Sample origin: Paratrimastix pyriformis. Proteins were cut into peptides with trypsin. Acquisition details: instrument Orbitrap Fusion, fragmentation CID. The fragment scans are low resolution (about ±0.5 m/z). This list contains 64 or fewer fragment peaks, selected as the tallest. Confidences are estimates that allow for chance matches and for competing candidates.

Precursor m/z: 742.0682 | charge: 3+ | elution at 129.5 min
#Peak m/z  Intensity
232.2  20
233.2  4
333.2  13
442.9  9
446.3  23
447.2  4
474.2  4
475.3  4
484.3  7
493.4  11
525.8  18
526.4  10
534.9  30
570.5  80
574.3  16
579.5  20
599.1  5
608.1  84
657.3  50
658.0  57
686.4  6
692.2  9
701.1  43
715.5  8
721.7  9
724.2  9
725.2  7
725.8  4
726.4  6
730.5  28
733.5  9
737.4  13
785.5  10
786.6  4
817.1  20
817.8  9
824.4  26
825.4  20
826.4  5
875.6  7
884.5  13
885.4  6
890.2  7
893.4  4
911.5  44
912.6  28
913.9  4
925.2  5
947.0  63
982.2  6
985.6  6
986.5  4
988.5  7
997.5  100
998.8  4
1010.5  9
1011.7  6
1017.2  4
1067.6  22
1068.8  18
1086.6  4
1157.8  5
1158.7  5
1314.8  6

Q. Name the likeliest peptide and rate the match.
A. [TMT6plex]-LMPDVVTTAGVSSYQLTGR
ID confidence: firm, 99%

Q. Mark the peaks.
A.
232.2	y2
333.2	y3
446.3	y4
574.3	y5
737.4	y6
824.4	y7
911.5	y8
1010.5	y9
1067.6	y10
474.2	b2
686.4	b4
785.5	b5
884.5	b6
442.9	b6^2+
985.6	b7
493.4	b7^2+
1086.6	b8
579.5	b9^2+
608.1	b10^2+
657.3	b11^2+
701.1	b12^2+
890.2	b15^2+
997.5	b17^2+
893.4	y8-18
692.2	b12-18^2+
817.1	b14-18^2+
447.2	y4 isotope
786.6	b5 isotope
885.4	b6 isotope
912.6	y8 isotope
986.5	b7 isotope
1011.7	y9 isotope
1068.8	y10 isotope

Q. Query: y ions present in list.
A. y2, y3, y4, y5, y6, y7, y8, y9 and y10.

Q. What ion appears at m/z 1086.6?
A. The signal at m/z 1086.6 is annotated b8: the first 8 residues (LMPDVVTT), charge 1+.